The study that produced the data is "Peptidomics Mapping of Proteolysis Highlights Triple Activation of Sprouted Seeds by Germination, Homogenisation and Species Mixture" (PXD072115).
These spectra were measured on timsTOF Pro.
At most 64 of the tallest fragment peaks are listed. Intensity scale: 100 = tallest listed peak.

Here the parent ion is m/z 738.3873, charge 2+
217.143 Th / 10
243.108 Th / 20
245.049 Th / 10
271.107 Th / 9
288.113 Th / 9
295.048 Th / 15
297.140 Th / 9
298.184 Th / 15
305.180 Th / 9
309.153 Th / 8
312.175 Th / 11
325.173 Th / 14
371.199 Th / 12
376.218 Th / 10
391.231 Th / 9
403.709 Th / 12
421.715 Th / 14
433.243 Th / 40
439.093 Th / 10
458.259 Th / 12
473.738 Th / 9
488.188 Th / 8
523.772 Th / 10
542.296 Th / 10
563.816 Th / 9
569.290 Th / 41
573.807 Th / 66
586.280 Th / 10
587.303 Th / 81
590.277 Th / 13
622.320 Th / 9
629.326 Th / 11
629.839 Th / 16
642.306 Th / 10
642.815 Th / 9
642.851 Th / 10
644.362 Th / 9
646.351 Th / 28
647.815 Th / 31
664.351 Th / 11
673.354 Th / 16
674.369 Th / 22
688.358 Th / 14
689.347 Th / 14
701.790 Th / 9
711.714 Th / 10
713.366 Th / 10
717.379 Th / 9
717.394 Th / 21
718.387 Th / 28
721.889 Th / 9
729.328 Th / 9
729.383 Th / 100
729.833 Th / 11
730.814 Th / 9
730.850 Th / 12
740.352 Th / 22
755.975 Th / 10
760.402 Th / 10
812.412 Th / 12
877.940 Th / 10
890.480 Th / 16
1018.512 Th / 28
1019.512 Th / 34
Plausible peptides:
1. ESIKETAANVGASAK (0.99)
Bonds covered: 9 of 14 | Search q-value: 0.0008 | Residues whose order the peaks leave open: E1-I3, N9-V10, S13-K15
Marked peaks: [(305.18, "y3"), (376.22, "y4"), (433.24, "y5"), (646.35, "y7"), (717.39, "y8"), (1018.51, "y11"), (573.81, "y12++"), (458.26, "b4"), (587.30, "b5"), (688.36, "b6"), (629.33, "y7-NH3"), (569.29, "b5-H2O"), (812.41, "b8-H2O"), (729.38, "p-H2O++"), (1019.51, "y11 13C")]